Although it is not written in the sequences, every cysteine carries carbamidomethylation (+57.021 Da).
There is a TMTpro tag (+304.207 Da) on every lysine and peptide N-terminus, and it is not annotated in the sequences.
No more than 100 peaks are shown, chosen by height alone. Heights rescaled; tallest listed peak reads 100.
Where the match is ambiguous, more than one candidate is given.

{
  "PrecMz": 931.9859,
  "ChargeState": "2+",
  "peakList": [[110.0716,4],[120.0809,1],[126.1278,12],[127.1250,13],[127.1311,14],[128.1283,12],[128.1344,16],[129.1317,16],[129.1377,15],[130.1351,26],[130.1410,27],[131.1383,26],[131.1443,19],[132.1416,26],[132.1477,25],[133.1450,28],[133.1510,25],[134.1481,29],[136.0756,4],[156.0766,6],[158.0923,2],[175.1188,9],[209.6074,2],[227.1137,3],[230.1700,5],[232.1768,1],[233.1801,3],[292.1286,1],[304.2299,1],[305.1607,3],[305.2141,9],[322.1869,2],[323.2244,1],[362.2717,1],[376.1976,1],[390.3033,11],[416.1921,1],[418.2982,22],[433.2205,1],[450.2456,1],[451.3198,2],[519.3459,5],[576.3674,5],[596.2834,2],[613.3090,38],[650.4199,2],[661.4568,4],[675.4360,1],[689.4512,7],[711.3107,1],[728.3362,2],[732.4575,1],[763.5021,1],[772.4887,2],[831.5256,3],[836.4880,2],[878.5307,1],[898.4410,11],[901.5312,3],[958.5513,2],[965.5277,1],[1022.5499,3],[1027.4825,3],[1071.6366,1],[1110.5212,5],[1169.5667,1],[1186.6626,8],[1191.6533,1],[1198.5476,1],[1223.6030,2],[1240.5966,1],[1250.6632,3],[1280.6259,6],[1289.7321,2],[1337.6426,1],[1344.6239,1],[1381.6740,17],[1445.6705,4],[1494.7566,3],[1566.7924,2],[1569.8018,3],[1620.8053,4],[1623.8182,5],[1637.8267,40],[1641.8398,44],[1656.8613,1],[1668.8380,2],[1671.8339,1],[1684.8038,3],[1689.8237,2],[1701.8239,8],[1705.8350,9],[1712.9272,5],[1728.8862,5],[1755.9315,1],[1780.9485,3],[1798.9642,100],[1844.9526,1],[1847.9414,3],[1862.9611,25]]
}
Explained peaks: 175.1188 (y1 +R), 322.1869 (y2 +F), 450.2456 (y3 +Q), 613.3090 (y4 +Y), 728.3362 (y5 +D), 898.4410 (y7 +GL), 1027.4825 (y8 +E), 1344.6239 (y11 +GLM(ox)), 1445.6705 (y12 +T), 418.2982 (b1 +I), 519.3459 (b2 +T), 576.3674 (b3 +G), 689.4512 (b4 +L), 836.4880 (b5 +M(ox)), 965.5277 (b6 +E), 1022.5499 (b7 +G), 1250.6632 (b9 +LD), 158.0923 (y1-NH3), 305.1607 (y2-NH3), 433.2205 (y3-NH3), 596.2834 (y4-NH3), 711.3107 (y5-NH3), 1110.5212 (y9-CH4SO), 1223.6030 (y10-CH4SO), 1280.6259 (y11-CH4SO), 1381.6740 (y12-CH4SO), 772.4887 (b5-CH4SO), 901.5312 (b6-CH4SO), 958.5513 (b7-CH4SO), 1071.6366 (b8-CH4SO), 1186.6626 (b9-CH4SO), 1671.8339 (b12-NH3), 390.3033 (a1), 661.4568 (a4), 1862.9611 (parent), 120.0809 (F immonium), 136.0756 (Y immonium), 305.2141 (intact tag), 126.1278 (tag reporter), 127.1250 (tag reporter), 127.1311 (tag reporter), 128.1283 (tag reporter), 128.1344 (tag reporter), 129.1317 (tag reporter), 129.1377 (tag reporter), 130.1351 (tag reporter), 130.1410 (tag reporter), 131.1383 (tag reporter), 131.1443 (tag reporter), 132.1416 (tag reporter), 132.1477 (tag reporter), 133.1450 (tag reporter), 133.1510 (tag reporter), 134.1481 (tag reporter)
Peptide call: ITGLM(ox)EGLDYQFR (0.99)
Chemical formula: C77[13C]7H132N18[15N]2O25S; Precursor error: +0.2 ppm; Matched intensity: 65%; Source protein: Titin (TTN, A0A9F5I8Y1); Location: 27110-27122; Protein's organism: Python bivittatus

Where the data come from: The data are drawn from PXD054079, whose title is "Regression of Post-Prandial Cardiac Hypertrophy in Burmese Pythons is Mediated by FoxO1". The sample was obtained from Python bivittatus. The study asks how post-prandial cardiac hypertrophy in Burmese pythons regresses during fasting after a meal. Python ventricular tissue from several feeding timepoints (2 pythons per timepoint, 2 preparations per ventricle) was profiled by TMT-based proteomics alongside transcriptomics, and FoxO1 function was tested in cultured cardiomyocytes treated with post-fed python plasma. Experimental condition: material: heart ventricle tissue; mixed: pooled feeding timepoints (TMT multiplex). Digestion enzyme: trypsin. Instrument of acquisition: Q Exactive HF-X. These are deconvoluted peaks, so an ion of higher charge, the precursor included, can appear at its 1+ m/z.